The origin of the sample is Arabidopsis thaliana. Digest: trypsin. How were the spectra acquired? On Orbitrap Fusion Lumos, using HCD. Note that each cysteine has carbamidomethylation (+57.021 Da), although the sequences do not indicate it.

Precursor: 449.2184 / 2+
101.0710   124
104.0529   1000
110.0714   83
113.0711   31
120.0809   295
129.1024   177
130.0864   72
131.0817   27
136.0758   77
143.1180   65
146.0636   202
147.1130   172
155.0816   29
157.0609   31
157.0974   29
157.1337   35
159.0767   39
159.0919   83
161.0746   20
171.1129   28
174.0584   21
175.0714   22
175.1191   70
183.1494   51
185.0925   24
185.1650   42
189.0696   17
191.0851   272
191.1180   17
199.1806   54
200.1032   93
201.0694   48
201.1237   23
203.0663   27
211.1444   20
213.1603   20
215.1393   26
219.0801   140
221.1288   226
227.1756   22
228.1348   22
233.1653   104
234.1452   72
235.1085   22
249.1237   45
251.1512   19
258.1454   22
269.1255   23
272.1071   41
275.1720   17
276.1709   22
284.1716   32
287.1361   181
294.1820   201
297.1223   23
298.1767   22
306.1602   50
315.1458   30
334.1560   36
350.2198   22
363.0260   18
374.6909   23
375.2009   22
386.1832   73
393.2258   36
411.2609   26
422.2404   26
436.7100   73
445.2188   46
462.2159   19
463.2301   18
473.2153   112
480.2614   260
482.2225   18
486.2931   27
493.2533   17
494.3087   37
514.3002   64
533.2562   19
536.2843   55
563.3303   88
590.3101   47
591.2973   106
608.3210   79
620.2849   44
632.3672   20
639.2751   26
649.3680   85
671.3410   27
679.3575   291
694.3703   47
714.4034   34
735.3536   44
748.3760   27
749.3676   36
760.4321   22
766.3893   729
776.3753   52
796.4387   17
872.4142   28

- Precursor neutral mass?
  In daltons, 896.422, from (m/z − 1.00728) × 2.

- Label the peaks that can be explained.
  immonium Q (101.0710), immonium M (104.0529), immonium F (120.0809), y_1-H2O (129.1024), y_1-NH3 (130.0864), internal-SA-CO (131.0817), y_1 (147.1130), internal-SA (159.0767), immonium W (159.0919), a_2 (191.0851), internal-AQ (200.1032), b_2-H2O (201.0694), b_2 (219.0801), internal-SAQ-H2O (269.1255), b_3-H2O (272.1071), y_2-H2O (276.1709), internal-SAQ (287.1361), y_2 (294.1820), internal-WF-CO (306.1602), internal-QW (315.1458), internal-WF (334.1560), y_6-H2O++ (374.6909), internal-AQW (386.1832), internal-QWF (462.2159), y_3-NH3 (463.2301), internal-SAQW (473.2153), y_3 (480.2614), y_4-H2O (590.3101), y_4-NH3 (591.2973), y_4 (608.3210), y_5 (679.3575), y_6-H2O (748.3760), y_6-NH3 (749.3676), y_6 (766.3893)

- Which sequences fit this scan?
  {"MSAQWFK": "99%"}

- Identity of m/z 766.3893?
  The peak at m/z 766.3893 is assigned to y_6, which represents the last 6 residues (SAQWFK), charge 1+.